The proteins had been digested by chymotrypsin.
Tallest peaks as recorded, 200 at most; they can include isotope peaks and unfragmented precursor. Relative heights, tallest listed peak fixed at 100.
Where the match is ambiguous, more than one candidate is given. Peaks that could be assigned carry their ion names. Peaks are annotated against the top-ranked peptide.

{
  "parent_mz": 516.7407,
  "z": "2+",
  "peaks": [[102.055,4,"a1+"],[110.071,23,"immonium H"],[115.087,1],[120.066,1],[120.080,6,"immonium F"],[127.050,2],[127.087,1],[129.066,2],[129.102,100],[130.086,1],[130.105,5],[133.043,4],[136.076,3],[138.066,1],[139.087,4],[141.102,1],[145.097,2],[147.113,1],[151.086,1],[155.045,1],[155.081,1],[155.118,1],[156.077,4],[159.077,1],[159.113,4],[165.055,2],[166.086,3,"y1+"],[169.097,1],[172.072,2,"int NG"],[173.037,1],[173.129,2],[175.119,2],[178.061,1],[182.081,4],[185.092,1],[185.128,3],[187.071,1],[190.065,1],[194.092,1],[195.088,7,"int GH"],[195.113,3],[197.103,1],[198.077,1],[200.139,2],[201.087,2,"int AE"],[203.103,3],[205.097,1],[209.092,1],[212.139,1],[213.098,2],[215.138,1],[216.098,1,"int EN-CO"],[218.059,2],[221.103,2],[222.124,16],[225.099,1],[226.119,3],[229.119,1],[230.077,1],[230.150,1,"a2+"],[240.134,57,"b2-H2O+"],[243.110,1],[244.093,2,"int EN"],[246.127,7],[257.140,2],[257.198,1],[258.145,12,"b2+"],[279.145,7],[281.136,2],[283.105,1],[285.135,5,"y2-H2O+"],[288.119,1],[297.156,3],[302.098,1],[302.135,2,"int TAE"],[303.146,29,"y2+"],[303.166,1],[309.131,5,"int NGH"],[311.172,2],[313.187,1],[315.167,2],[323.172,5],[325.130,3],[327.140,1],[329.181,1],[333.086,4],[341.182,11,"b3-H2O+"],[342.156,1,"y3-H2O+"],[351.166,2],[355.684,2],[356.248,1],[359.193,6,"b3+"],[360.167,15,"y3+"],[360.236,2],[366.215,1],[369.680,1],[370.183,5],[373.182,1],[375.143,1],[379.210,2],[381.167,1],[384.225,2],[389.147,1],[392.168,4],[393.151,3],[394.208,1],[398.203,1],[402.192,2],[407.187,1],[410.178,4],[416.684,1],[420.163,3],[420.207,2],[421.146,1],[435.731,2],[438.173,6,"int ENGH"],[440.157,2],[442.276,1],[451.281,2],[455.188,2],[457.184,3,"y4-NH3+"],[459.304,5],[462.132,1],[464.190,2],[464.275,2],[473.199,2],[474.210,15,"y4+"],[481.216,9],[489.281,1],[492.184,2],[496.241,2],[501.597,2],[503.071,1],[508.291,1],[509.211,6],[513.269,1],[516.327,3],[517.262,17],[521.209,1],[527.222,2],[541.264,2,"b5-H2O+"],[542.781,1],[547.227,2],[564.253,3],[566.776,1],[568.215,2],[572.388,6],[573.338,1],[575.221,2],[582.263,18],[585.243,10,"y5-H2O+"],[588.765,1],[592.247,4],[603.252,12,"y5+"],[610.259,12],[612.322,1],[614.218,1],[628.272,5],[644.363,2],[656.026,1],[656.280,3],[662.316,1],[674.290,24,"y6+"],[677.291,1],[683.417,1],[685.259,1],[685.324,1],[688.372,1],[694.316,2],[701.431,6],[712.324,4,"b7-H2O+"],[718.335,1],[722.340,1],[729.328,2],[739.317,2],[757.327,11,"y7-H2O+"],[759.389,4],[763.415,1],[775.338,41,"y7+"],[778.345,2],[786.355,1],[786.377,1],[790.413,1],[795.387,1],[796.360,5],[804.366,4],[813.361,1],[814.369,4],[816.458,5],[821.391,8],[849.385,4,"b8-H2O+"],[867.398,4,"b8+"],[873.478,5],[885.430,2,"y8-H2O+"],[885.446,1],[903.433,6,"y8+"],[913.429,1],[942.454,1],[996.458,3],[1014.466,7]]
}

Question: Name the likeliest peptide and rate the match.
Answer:
1) EKTAENGHF, secure

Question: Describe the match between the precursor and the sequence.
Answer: m/z (calc) = 516.7409; error = -0.4 ppm.